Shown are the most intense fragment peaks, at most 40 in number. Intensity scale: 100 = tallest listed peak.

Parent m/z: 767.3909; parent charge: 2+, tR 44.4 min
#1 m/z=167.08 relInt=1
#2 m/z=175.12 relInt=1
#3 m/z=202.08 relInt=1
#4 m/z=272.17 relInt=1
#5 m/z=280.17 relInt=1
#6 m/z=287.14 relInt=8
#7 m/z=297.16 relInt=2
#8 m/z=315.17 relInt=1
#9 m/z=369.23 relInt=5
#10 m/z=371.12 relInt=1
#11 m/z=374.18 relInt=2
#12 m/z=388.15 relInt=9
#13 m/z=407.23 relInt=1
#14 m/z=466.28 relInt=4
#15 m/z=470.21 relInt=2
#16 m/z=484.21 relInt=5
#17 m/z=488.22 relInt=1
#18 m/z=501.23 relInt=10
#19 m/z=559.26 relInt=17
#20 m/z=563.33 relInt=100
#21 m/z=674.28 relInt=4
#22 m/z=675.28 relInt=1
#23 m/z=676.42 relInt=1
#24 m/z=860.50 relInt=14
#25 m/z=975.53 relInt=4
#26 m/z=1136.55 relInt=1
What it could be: {"(ac)-MISNADPSIPPPPR": "99%"}
Calculated mass: 1532.7657 Da
Precursor error: +1.0 ppm
Organism: Homo sapiens
Precursor neutral mass: 1532.767 Da
Residues whose order the peaks leave open: M1-I2, P7-S8
Interpreted peaks: 563.33 [y5] | 559.26 [b5] | 860.50 [y8] | 388.15 [int SNAD] | 287.14 [b2] | 369.23 [y3] | 466.28 [y4] | 674.28 [b6] | 975.53 [y9] | 470.21 [b4-H2O] | 374.18 [b3] | 297.16 [int ISN-H2O] | 676.42 [y6] | 315.17 [int ISN] | 488.22 [b4] | 202.08 [int SN] | 175.12 [y1] | 272.17 [y2]

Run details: Source species: Homo sapiens. The sample was digested using trypsin. Fragmentation used: HCD.